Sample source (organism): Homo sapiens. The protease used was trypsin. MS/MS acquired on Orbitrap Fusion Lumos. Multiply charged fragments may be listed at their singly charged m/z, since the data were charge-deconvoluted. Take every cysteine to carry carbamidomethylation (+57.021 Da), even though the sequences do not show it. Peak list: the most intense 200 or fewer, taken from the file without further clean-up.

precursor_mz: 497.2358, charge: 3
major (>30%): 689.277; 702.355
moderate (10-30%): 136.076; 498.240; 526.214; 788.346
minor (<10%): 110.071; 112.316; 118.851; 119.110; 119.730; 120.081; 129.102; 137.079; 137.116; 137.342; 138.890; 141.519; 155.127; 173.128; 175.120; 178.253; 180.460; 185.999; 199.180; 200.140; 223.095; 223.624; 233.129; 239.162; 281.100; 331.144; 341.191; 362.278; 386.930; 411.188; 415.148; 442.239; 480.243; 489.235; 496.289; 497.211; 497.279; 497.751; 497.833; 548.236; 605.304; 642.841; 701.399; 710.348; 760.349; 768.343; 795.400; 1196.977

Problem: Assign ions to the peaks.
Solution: 136.076 is imm Y, 137.079 is imm Y iso1, 137.116 is y1-18, 155.127 is y1, 341.191 is y3, 411.188 is b3, 442.239 is y4, 526.214 is b4, 548.236 is internal PYTGE, 605.304 is y5, 689.277 is b5, 702.355 is y6, 760.349 is a6, 788.346 is b6

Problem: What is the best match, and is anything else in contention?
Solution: DR(+10.01)EDYVPYTGEK(+8.01)
Assignment confidence: confident
Alternative assignments: nothing close

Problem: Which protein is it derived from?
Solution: Tropomodulin-3 (TMOD3, Q9NYL9), residues 82 to 93.

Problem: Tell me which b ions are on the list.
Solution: b3, b4, b5 and b6.